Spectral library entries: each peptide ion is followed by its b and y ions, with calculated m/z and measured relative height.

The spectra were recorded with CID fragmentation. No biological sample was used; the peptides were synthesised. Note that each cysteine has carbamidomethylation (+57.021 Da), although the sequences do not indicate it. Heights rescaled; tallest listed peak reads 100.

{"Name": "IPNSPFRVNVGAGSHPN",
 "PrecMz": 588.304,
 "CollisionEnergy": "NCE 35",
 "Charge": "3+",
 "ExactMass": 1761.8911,
 "peak_list": [[184.090, 1, "y3^2"], [211.144, 5, "b2"], [230.114, 29, "y2"], [256.117, 1, "y5^2"], [291.635, 1, "y6^2"], [320.146, 1, "y7^2"], [325.187, 4, "b3"], [367.172, 3, "y3"], [369.680, 3, "y8^2"], [406.724, 1, "b7^2"], [412.219, 17, "b4"], [454.204, 4, "y4"], [456.259, 11, "b8^2"], [476.236, 3, "y10^2"], [509.272, 3, "b5"], [511.226, 10, "y5"], [513.280, 14, "b9^2"], [554.286, 13, "y11^2"], [562.814, 21, "b10^2"], [582.263, 21, "y6"], [626.844, 4, "b12^2"], [627.821, 4, "y12^2"], [639.284, 36, "y7"], [655.354, 2, "b13^2"], [656.340, 3, "b6"], [676.347, 49, "y13^2"], [698.870, 4, "b14^2"], [719.863, 48, "y14^2"], [738.353, 8, "y8"], [767.400, 83, "b15^2"], [776.884, 100, "y15^2"], [812.441, 1, "b7"], [815.926, 13, "b16^2"], [825.411, 47, "y16^2"], [852.396, 2, "y9"], [911.510, 1, "b8"], [951.464, 2, "y10"], [1025.553, 2, "b9"], [1107.565, 1, "y11"], [1124.621, 1, "b10"], [1181.643, 1, "b11"], [1252.680, 1, "b12"], [1309.701, 1, "b13"], [1396.733, 1, "b14"], [1533.792, 1, "b15"]]}

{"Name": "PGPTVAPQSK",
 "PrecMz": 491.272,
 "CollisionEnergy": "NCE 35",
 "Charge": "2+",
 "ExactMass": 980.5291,
 "peak_list": [[147.113, 1, "y1"], [155.081, 3, "b2"], [234.145, 2, "y2"], [252.134, 1, "b3"], [315.184, 1, "y6^2"], [353.182, 3, "b4"], [362.203, 1, "y3"], [365.708, 1, "y7^2"], [414.235, 100, "y8^2"], [442.745, 5, "y9^2"], [452.250, 14, "b5"], [459.256, 24, "y4"], [523.287, 10, "b6"], [530.293, 38, "y5"], [620.340, 1, "b7"], [629.362, 17, "y6"], [730.409, 7, "y7"], [748.399, 2, "b8"], [827.462, 14, "y8"], [835.431, 1, "b9"], [884.484, 13, "y9"]]}

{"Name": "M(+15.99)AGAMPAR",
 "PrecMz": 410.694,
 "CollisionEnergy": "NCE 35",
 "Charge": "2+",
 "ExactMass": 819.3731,
 "peak_list": [[175.119, 3, "y1"], [219.080, 34, "b2"], [237.628, 1, "y4^2"], [246.156, 1, "y2"], [273.147, 1, "y5^2"], [276.101, 14, "b3"], [301.658, 1, "y6^2"], [337.176, 1, "y7^2"], [343.209, 56, "y3"], [347.138, 39, "b4"], [474.249, 54, "y4"], [478.179, 21, "b5"], [545.286, 26, "y5"], [575.232, 1, "b6"], [602.308, 100, "y6"], [646.269, 2, "b7"], [673.345, 10, "y7"]]}

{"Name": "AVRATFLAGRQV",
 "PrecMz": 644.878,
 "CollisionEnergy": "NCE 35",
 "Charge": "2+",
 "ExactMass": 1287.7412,
 "peak_list": [[246.145, 3, "y2"], [322.198, 1, "y6^2"], [327.214, 17, "b3"], [380.229, 1, "b7^2"], [398.251, 7, "b4"], [402.246, 3, "y3"], [444.259, 1, "b9^2"], [446.256, 1, "y8^2"], [459.267, 18, "y4"], [499.299, 8, "b5"], [522.309, 100, "b10^2"], [530.305, 31, "y5"], [559.825, 14, "y10^2"], [586.338, 51, "b11^2"], [609.359, 8, "y11^2"], [646.367, 2, "b6"], [759.451, 37, "b7"], [790.457, 28, "y7"], [830.488, 43, "b8"], [887.510, 26, "b9"], [891.505, 36, "y8"], [962.542, 58, "y9"], [1043.611, 3, "b10"], [1118.643, 1, "y10"], [1171.669, 1, "b11"]]}

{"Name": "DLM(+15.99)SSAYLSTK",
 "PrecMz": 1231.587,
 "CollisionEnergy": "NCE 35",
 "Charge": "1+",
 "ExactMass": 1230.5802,
 "peak_list": [[376.154, 9, "b3"], [448.277, 53, "y4"], [463.186, 9, "b4"], [550.218, 5, "b5"], [611.340, 100, "y5"], [621.255, 19, "b6"], [682.377, 34, "y6"], [769.409, 36, "y7"], [784.318, 62, "b7"], [856.441, 52, "y8"], [897.402, 63, "b8"], [984.434, 18, "b9"], [1003.477, 41, "y9"], [1085.482, 10, "b10"], [1116.561, 90, "y10"]]}

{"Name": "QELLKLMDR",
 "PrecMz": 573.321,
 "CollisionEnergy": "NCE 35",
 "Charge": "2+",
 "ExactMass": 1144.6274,
 "peak_list": [[175.119, 38, "y1"], [258.108, 17, "b2"], [290.146, 10, "y2"], [331.686, 6, "y5^2"], [363.231, 1, "b6^2"], [371.193, 30, "b3"], [388.228, 7, "y6^2"], [421.186, 43, "y3"], [444.770, 33, "y7^2"], [484.277, 15, "b4"], [486.265, 5, "b8^2"], [509.292, 18, "y8^2"], [534.270, 100, "y4"], [612.372, 4, "b5"], [662.365, 81, "y5"], [725.456, 8, "b6"], [775.449, 50, "y6"], [856.496, 6, "b7"], [888.534, 61, "y7"], [971.523, 32, "b8"], [1017.576, 4, "y8"]]}

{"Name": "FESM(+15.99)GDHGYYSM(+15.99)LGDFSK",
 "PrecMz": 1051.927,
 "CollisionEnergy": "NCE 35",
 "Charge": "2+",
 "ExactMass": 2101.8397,
 "peak_list": [[364.150, 4, "b3"], [381.213, 33, "y3"], [496.240, 7, "y4"], [511.186, 4, "b4"], [532.242, 1, "y9^2"], [553.262, 32, "y5"], [568.207, 5, "b5"], [602.224, 1, "b10^2"], [613.774, 4, "y10^2"], [642.284, 3, "y11^2"], [666.346, 26, "y6"], [683.234, 25, "b6"], [710.814, 3, "y12^2"], [719.258, 3, "b12^2"], [768.327, 4, "y13^2"], [796.838, 4, "y14^2"], [804.311, 5, "b14^2"], [813.381, 61, "y7"], [820.293, 40, "b7"], [861.824, 19, "b15^2"], [870.356, 17, "y15^2"], [877.315, 19, "b8"], [900.413, 37, "y8"], [913.872, 88, "y16^2"], [935.358, 5, "b16^2"], [978.874, 57, "b17^2"], [1040.378, 28, "b9"], [1063.476, 32, "y9"], [1203.441, 42, "b10"], [1226.540, 22, "y10"], [1283.561, 100, "y11"], [1290.473, 15, "b11"], [1420.620, 79, "y12"], [1437.509, 17, "b12"], [1535.647, 8, "y13"], [1550.593, 26, "b13"], [1592.669, 14, "y14"], [1607.614, 7, "b14"], [1722.641, 35, "b15"], [1739.704, 1, "y15"], [1826.736, 7, "y16"], [1869.709, 11, "b16"], [1955.779, 1, "y17"], [1956.741, 3, "b17"]]}

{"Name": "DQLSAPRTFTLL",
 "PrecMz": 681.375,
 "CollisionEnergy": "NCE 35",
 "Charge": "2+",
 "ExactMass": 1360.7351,
 "peak_list": [[244.093, 18, "b2"], [245.186, 5, "y2"], [346.234, 3, "y3"], [357.177, 17, "b3"], [424.255, 1, "y7^2"], [435.227, 1, "b8^2"], [444.209, 9, "b4"], [493.302, 3, "y4"], [503.290, 1, "y9^2"], [508.762, 1, "b9^2"], [515.246, 11, "b5"], [559.285, 9, "b10^2"], [559.832, 14, "y10^2"], [594.350, 5, "y5"], [612.299, 1, "b6"], [615.828, 84, "b11^2"], [623.861, 4, "y11^2"], [750.451, 2, "y6"], [768.400, 4, "b7"], [847.504, 100, "y7"], [869.448, 4, "b8"], [918.541, 31, "y8"], [1005.573, 56, "y9"], [1016.516, 13, "b9"], [1117.564, 19, "b10"], [1118.657, 33, "y10"], [1230.648, 2, "b11"], [1246.715, 1, "y11"]]}

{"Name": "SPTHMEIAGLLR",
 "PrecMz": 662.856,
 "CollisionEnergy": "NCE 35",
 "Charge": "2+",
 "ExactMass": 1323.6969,
 "peak_list": [[185.092, 1, "b2"], [286.140, 1, "b3"], [288.203, 3, "y2"], [342.145, 1, "b6^2"], [386.240, 1, "y7^2"], [401.287, 3, "y3"], [423.199, 10, "b4"], [434.205, 1, "b8^2"], [451.760, 1, "y8^2"], [458.309, 23, "y4"], [519.258, 1, "b10^2"], [520.289, 100, "y9^2"], [529.346, 27, "y5"], [554.239, 18, "b5"], [570.813, 56, "y10^2"], [575.800, 2, "b11^2"], [619.340, 18, "y11^2"], [642.430, 26, "y6"], [683.282, 12, "b6"], [771.472, 69, "y7"], [796.366, 14, "b7"], [867.403, 14, "b8"], [902.513, 89, "y8"], [924.424, 3, "b9"], [1037.508, 7, "b10"], [1039.572, 24, "y9"], [1140.619, 14, "y10"], [1150.593, 8, "b11"], [1237.672, 1, "y11"]]}

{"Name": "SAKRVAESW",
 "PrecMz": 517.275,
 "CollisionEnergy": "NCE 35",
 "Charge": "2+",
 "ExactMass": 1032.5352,
 "peak_list": [[159.076, 13, "b2"], [205.097, 42, "y1"], [222.140, 1, "b4^2"], [271.674, 1, "b5^2"], [287.171, 1, "b3"], [292.129, 76, "y2"], [307.193, 3, "b6^2"], [371.714, 16, "b7^2"], [374.193, 2, "y6^2"], [415.230, 63, "b8^2"], [421.172, 10, "y3"], [438.240, 63, "y7^2"], [443.272, 27, "b4"], [473.759, 17, "y8^2"], [492.209, 4, "y4"], [542.341, 20, "b5"], [591.277, 5, "y5"], [613.378, 53, "b6"], [742.421, 100, "b7"], [747.378, 21, "y6"], [829.453, 30, "b8"], [875.473, 16, "y7"], [946.510, 1, "y8"]]}